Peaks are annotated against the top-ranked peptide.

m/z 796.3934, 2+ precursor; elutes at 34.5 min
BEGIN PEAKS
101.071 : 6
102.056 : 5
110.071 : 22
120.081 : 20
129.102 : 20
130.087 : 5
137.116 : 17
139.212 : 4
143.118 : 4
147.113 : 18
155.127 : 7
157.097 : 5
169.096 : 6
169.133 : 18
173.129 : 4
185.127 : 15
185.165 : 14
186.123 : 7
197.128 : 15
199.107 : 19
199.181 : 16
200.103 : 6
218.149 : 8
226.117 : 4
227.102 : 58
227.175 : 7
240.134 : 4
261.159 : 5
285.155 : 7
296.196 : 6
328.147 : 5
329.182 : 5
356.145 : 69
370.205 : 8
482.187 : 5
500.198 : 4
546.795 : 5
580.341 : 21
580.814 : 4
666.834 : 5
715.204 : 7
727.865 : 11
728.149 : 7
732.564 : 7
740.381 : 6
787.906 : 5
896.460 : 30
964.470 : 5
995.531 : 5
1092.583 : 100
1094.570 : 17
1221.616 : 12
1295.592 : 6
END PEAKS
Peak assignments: 101.071 [imm(Q)], 102.056 [imm(E)], 185.127 [y1], 296.196 [int. PVV], 356.145 [int. PEE], 370.205 [y3], 482.187 [b5-H2O], 500.198 [b5], 546.795 [y10^2], 580.341 [y5], 666.834 [y12-H2O^2], 740.381 [y6], 896.460 [y8], 995.531 [y9], 1092.583 [y10], 1221.616 [y11]
Top hit: GSPEEPVVGC[Carbamidomethyl]PLGQR[Label:13C(6)15N(4)] [almost certain]
PTMs: carbamidomethylation on C10 and a heavy SILAC label on R15; Elemental formula: C60[13C]6H108N16[15N]4O23S; Calculated monoisotopic mass: 1590.7700 Da; Share of listed intensity explained: 43%; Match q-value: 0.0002; Neutral mass: 1590.772 Da; Order not fixed by the main ion series: G1-E4, V8-G9, P11-L12, G13-Q14

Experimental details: The sample under study is from Homo sapiens. Sample conditions: strain: HEK293T; material: nuclear extract pull-down; extract: mononucleosome pull-down, in-gel digest; bait: H2AK119ub1 mononucleosome and unmodified H2A mononucleosome mixed. The peptides result from digestion with trypsin. MS instrument: Q Exactive | fragmentation: HCD.